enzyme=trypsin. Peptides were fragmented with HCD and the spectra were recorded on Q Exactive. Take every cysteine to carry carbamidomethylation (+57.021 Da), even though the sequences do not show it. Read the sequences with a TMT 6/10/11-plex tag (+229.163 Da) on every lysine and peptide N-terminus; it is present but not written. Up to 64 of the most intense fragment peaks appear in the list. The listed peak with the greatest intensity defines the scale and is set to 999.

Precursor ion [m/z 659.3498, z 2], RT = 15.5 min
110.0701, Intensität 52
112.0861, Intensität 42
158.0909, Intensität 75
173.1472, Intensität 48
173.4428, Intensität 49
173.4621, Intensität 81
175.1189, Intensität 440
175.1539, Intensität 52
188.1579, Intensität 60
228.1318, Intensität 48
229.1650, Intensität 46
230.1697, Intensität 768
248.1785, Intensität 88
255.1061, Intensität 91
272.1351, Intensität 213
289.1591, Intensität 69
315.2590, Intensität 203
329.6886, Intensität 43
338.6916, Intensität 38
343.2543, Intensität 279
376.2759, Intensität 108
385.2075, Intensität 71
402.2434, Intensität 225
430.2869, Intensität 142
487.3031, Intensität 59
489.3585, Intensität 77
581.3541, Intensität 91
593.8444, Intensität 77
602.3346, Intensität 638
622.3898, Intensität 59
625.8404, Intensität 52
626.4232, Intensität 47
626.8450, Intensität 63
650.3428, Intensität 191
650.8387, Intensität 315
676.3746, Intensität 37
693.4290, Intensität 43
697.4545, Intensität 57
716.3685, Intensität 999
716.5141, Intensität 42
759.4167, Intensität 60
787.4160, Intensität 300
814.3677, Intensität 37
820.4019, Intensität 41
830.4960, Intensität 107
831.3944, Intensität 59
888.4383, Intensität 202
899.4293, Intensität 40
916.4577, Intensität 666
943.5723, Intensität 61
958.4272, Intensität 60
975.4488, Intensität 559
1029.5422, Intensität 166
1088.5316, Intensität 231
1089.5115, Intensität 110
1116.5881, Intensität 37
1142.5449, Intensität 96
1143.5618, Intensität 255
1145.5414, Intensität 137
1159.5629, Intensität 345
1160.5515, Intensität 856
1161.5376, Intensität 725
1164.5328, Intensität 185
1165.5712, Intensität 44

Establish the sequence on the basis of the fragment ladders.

The neutral mass of the precursor (m/z 659.3498, 2+) is 1316.685 Da.

y fragments, read from the C-terminus, starting with one water and one proton (19.018):
y1 175.1189: +156.1011 = R
y2 289.1591: +114.0402 = N
y3 402.2434: +113.0843 = L/I
y? 716.3685: +314.1251 = maybe Q + W; order not shown
y? 831.3944: +115.0259 = D
y? 975.4488: +144.0544 = maybe G + S; order not shown
Between the last y ion and the whole peptide (MH+): 342.24 = L/I with the terminal +229.16

b ladder, read from the N-terminal end, beginning with a proton (1.007):
b1 343.2543: +342.2470 = L/I with the terminal +229.16
b2 430.2869: +87.0326 = S
b3 487.3031: +57.0162 = G
b4 602.3346: +115.0315 = D
b6 787.4160: +185.0814 = maybe A + N, or G + Q; order not shown
b7 916.4577: +129.0417 = E
b8 1029.5422: +113.0845 = L/I
Gap from the last b ion to MH+ - H2O: 270.14 = maybe N + R; order not shown

From these steps alone: LSGD[gap 185.0814]ELNR. L = Leu or Ile.

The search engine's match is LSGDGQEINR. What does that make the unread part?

Gap 185.0814 -> GQ (185.080)
Its calculated mass is 1316.689 Da, and the precursor gives 1316.685.

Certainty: 99%
Ion assignments: 112.0861 imm R-17, 158.0909 y1-17, 175.1189 y1, 230.1697 tag ion, 272.1351 y2-17, 289.1591 y2, 315.2590 a1, 343.2543 b1, 402.2434 y3, 430.2869 b2, 487.3031 b3, 602.3346 b4, 650.3428 precursor-18^2, 650.8387 precursor-17^2, 716.3685 y6, 759.4167 a6, 787.4160 b6, 814.3677 y7-17, 831.3944 y7, 899.4293 b7-17, 916.4577 b7, 958.4272 y9-17, 975.4488 y9, 1029.5422 b8